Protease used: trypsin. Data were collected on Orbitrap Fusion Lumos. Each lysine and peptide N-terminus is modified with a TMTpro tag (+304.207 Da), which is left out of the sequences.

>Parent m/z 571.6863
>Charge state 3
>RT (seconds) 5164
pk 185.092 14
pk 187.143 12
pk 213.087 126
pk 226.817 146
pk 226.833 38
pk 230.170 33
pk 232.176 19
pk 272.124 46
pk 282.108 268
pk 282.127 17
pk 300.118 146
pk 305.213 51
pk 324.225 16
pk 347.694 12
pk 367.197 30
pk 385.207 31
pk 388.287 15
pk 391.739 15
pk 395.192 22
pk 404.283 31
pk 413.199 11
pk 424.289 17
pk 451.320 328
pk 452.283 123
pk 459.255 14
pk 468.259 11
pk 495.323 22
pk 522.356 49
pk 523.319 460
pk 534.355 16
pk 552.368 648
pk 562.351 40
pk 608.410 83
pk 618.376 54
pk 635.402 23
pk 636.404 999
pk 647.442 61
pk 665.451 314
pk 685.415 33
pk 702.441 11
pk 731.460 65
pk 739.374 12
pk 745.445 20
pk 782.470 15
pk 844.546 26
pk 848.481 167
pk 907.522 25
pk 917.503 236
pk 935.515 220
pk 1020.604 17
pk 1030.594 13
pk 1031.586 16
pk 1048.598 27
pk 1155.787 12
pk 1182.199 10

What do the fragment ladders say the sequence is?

The precursor m/z of 571.6863 at charge 3+ translates to a neutral mass of 1712.037 Da.

From the C-terminus, the y series, with water plus one proton (19.018) as its origin:
y1 451.320: +432.302 = K(+304.21)
y2 552.368: +101.048 = T
y3 665.451: +113.083 = L/I
From the last y ion up to MH+: 1047.59 = a stretch of undetermined residues

b ladder as read from the N-terminus, with a proton (1.007) as the base:
b1 452.283: +451.276 = F with the terminal +304.21
b2 523.319: +71.036 = A
b3 636.404: +113.085 = L/I
b5 848.481: +212.077 = perhaps D + P (order unknown)
b6 935.515: +87.034 = S
b7 1048.598: +113.083 = L/I
Last b -> MH+ - H2O (whole peptide): 646.44 = a stretch of undetermined residues

These steps get as far as FAL[gap 212.077]SLLTK, leaving the gaps open. L is written for L/I.

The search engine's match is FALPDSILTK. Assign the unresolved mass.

- PD: calculated 212.080, observed 212.077
The peptide's calculated mass is 1712.037 Da.

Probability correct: 99%
Ion assignments: b3+ = 636.404; y2+ = 552.368; b2+ = 523.319; y1+ = 451.320; y3+ = 665.451; int(PDS-H2O) = 282.108; b6-H2O+ = 917.503; b6+ = 935.515; b5+ = 848.481; int(PDS) = 300.118; int(PD) = 213.087; b1+ = 452.283; a3+ = 608.410; y3-H2O+ = 647.442; intact tag = 305.213; b7+ = 1048.598; a6+ = 907.522; a2+ = 495.323; a7+ = 1020.604; a1+ = 424.289; y2-H2O+ = 534.355; y3-H2O++ = 324.225; int(PD-CO) = 185.092; b7-H2O+ = 1030.594